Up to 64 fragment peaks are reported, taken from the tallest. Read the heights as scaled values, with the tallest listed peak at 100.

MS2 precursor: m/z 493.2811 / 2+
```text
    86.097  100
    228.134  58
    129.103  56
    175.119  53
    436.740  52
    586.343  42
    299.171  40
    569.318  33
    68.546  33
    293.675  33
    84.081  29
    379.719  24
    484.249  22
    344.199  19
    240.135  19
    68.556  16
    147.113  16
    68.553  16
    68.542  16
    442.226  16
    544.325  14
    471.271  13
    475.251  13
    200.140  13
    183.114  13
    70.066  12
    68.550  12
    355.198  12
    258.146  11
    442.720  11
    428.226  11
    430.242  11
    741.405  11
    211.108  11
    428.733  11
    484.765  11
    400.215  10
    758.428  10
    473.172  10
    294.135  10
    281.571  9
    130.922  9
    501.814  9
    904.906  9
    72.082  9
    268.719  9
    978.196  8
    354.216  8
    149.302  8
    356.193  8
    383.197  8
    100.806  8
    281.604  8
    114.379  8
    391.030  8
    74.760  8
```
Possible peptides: {"INATPSARR": "99%"}
Matched intensity: 51% | Protein: Dihydrolipoyllysine-residue succinyltransferase component of 2-oxoglutarate dehydrogenase complex (odhB, Q99U75) | Measured neutral mass: 984.548 Da | Order not fixed by the main ion series: P5-R8
Fragment matches: 70.066 [immonium P] | 86.097 [immonium L/I] | 175.119 [y1] | 200.140 [a2] | 211.108 [b2-NH3] | 228.134 [b2] | 293.675 [y5²⁺] | 299.171 [b3] | 344.199 [y6²⁺] | 379.719 [y7²⁺] | 383.197 [b4-NH3] | 428.226 [y8-NH3²⁺] | 436.740 [y8²⁺] | 484.765 [precursor-NH3²⁺] | 569.318 [y5-NH3] | 586.343 [y5] | 741.405 [y7-NH3] | 758.428 [y7]

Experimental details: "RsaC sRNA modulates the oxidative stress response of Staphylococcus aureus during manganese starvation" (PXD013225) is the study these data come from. This one is from Staphylococcus aureus. Conditions of this sample: material: cytoplasmic proteins; method: label-free nanoLC-MS/MS. The proteins underwent trypsin digestion.